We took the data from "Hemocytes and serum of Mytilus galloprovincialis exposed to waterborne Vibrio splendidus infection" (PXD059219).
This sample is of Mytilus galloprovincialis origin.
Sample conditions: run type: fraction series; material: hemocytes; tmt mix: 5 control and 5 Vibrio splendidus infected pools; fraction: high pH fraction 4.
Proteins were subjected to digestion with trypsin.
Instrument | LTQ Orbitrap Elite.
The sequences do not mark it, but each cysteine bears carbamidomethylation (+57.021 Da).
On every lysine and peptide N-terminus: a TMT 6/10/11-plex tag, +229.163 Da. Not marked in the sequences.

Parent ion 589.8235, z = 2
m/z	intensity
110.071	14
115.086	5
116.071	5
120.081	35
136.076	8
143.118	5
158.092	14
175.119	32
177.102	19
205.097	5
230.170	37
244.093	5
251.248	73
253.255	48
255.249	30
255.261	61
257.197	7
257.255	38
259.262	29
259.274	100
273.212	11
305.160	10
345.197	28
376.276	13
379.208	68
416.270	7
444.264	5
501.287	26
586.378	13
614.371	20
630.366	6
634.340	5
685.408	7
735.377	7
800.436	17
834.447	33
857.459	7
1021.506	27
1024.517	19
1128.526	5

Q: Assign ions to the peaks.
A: {"immonium F": 120.081, "y1-NH3": 158.092, "y1": 175.119, "cleaved tag": 230.170, "internal-ADG": 244.093, "y2-NH3": 305.160, "b1": 345.197, "y3": 379.208, "a2": 416.270, "b2": 444.264, "b3": 501.287, "a4": 586.378, "b4": 614.371, "b5": 685.408, "y7": 735.377, "b6": 800.436, "y8": 834.447, "b7": 857.459}

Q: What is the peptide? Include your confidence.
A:
1) DVGLADGFR: 99%

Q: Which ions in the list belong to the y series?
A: y1, y3, y7 and y8.

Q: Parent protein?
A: Histidine triad (HIT) family protein (MGAL_10B094417, A0A8B6C7Q3), residues 87 to 95.